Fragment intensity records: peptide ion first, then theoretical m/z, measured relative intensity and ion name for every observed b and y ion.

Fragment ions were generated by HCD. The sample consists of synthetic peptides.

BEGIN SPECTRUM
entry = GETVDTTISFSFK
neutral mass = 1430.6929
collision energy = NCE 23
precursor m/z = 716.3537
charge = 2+
| Mass | abundance | assignment |
| ----- | ----- | ----- |
| 1245.636 | 157 | y11 |
| 1144.589 | 282 | y10 |
| 1045.520 | 999 | y9 |
| 930.493 | 306 | y8 |
| 904.426 | 17 | b9 |
| 829.445 | 238 | y7 |
| 817.394 | 35 | b8 |
| 728.398 | 192 | y6 |
| 704.310 | 44 | b7 |
| 687.843 | 16 | y12++ |
| 623.322 | 190 | y11++ |
| 615.314 | 287 | y5 |
| 603.262 | 58 | b6 |
| 572.798 | 21 | y10++ |
| 528.282 | 100 | y4 |
| 502.214 | 76 | b5 |
| 465.750 | 9 | y8++ |
| 387.187 | 135 | b4 |
| 381.213 | 125 | y3 |
| 294.181 | 41 | y2 |
| 288.119 | 306 | b3 |
| 187.071 | 176 | b2 |
| 147.113 | 32 | y1 |
END SPECTRUM

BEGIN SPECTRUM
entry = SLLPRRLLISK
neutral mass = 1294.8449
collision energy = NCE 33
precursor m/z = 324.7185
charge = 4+
| Mass | abundance | assignment |
| ----- | ----- | ----- |
| 836.547 | 137 | b7 |
| 548.372 | 149 | y9++ |
| 531.861 | 451 | b9++ |
| 491.830 | 448 | y8++ |
| 475.319 | 486 | b8++ |
| 460.313 | 166 | y4 |
| 418.777 | 175 | b7++ |
| 403.612 | 461 | y10+++ |
| 365.917 | 753 | y9+++ |
| 347.229 | 109 | y3 |
| 328.222 | 220 | y8+++ |
| 234.145 | 990 | y2 |
| 201.123 | 406 | b2 |
| 147.113 | 999 | y1 |
END SPECTRUM

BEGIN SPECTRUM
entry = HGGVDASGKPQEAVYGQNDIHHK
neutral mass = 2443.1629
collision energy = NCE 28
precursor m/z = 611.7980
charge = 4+
| Mass | abundance | assignment |
| ----- | ----- | ----- |
| 1111.528 | 157 | y9 |
| 1012.477 | 58 | b20++ |
| 955.935 | 113 | b19++ |
| 954.472 | 34 | y17++ |
| 948.465 | 297 | y8 |
| 891.443 | 77 | y7 |
| 841.400 | 67 | b17++ |
| 818.397 | 586 | y14++ |
| 809.390 | 226 | b9 |
| 777.371 | 127 | b16++ |
| 769.871 | 41 | y13++ |
| 769.709 | 230 | y22+++ |
| 766.693 | 110 | b22+++ |
| 763.385 | 338 | y6 |
| 750.701 | 87 | y21+++ |
| 748.860 | 182 | b15++ |
| 721.007 | 202 | b21+++ |
| 705.842 | 42 | y12++ |
| 698.672 | 59 | y19+++ |
| 681.295 | 219 | b8 |
| 667.328 | 999 | b14++ |
| 660.329 | 241 | y18+++ |
| 649.342 | 140 | y5 |
| 641.320 | 34 | y11++ |
| 637.626 | 68 | b19+++ |
| 624.274 | 186 | b7 |
| 617.794 | 709 | b13++ |
| 605.802 | 56 | y10++ |
| 599.283 | 39 | b18+++ |
| 582.276 | 317 | b12++ |
| 556.268 | 338 | y9++ |
| 545.934 | 412 | y14+++ |
| 537.242 | 157 | b6 |
| 534.315 | 112 | y4 |
| 518.583 | 29 | b16+++ |
| 517.754 | 41 | b11++ |
| 499.576 | 26 | b15+++ |
| 474.736 | 233 | y8++ |
| 466.204 | 267 | b5 |
| 453.725 | 38 | b10++ |
| 446.225 | 67 | y7++ |
| 445.221 | 28 | b14+++ |
| 421.231 | 226 | y3 |
| 412.199 | 86 | b13+++ |
| 405.199 | 38 | b9++ |
| 388.520 | 51 | b12+++ |
| 382.196 | 115 | y6++ |
| 351.178 | 103 | b4 |
| 325.174 | 20 | y5++ |
| 284.172 | 271 | y2 |
| 267.661 | 91 | y4++ |
| 252.109 | 36 | b3 |
| 195.088 | 176 | b2 |
| 147.113 | 133 | y1 |
END SPECTRUM

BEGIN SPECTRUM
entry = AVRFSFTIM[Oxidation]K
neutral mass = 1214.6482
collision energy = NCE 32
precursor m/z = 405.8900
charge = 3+
| Mass | abundance | assignment |
| ----- | ----- | ----- |
| 889.449 | 154 | y7 |
| 809.430 | 60 | b7 |
| 708.383 | 303 | b6 |
| 561.314 | 903 | b5 |
| 523.279 | 106 | y8++ |
| 508.280 | 573 | y4 |
| 474.282 | 161 | b4 |
| 407.232 | 362 | y3 |
| 405.219 | 76 | b7++ |
| 327.214 | 400 | b3 |
| 294.148 | 999 | y2 |
| 281.161 | 47 | b5++ |
| 171.113 | 158 | b2 |
| 147.113 | 998 | y1 |
END SPECTRUM

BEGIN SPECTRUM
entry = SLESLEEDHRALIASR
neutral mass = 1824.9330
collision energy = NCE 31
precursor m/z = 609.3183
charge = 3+
| Mass | abundance | assignment |
| ----- | ----- | ----- |
| 869.958 | 10 | y15++ |
| 813.416 | 999 | y14++ |
| 782.902 | 11 | b14++ |
| 748.894 | 803 | y13++ |
| 705.378 | 213 | y12++ |
| 648.836 | 300 | y11++ |
| 630.393 | 33 | y6 |
| 584.315 | 140 | y10++ |
| 519.794 | 44 | y9++ |
| 462.280 | 619 | y8++ |
| 446.272 | 27 | y4 |
| 417.198 | 23 | b4 |
| 393.751 | 26 | y7++ |
| 333.188 | 16 | y3 |
| 330.166 | 64 | b3 |
| 201.123 | 323 | b2 |
| 175.119 | 89 | y1 |
END SPECTRUM